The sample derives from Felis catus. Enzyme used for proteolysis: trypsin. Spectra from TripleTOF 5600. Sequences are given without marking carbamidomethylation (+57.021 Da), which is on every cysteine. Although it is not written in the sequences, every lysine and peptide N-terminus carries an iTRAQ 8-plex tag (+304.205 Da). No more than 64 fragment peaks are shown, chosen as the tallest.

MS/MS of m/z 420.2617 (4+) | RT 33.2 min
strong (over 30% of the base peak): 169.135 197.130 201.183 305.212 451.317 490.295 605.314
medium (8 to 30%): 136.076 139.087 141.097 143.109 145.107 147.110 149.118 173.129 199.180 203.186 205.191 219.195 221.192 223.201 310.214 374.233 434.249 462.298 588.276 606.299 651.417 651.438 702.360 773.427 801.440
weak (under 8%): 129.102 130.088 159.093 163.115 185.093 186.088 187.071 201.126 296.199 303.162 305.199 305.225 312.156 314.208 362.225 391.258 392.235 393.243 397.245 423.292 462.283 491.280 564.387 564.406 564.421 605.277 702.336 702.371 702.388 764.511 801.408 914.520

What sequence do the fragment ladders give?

Precursor neutral mass is 1677.018 Da (m/z 420.2617, charge state 4+).

Beginning at water plus a proton (19.018), read the y ions from the C-terminus:
y1 451.317: +432.299 = K(+304.21)
y2 564.406: +113.089 = L/I
y3 651.438: +87.032 = S
y4 764.511: +113.073 = L/I
Remaining mass between the last y ion and MH+: 913.51 = a stretch that the mass alone does not identify

b ions, from the N-terminus, starting at a proton (1.007):
b2 490.295: +489.288 = maybe A + N, or G + Q, after taking off the terminal +304.21; order not shown
b3 605.314: +115.019 = D
b4 702.371: +97.057 = P
b5 801.440: +99.069 = V
b6 914.520: +113.080 = L/I

What the steps support is {489.288}DPVLLSLK; they leave the rest open. I and L are not distinguished.

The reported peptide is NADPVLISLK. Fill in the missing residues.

The gap of 489.288 is (itraq8)-NA, calculated 489.285.
The whole peptide comes to 1677.029 Da, against 1677.018 measured.

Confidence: 0.99
Labelled peaks: 296.199: int(LIS-H2O); 305.212: intact tag; 310.214: int(PVL); 312.156: int(DPV); 314.208: int(LIS); 391.258: a1; 451.317: y1; 462.298: a2; 490.295: b2; 564.406: y2; 605.314: b3; 651.438: y3; 702.371: b4; 764.511: y4; 801.440: b5; 914.520: b6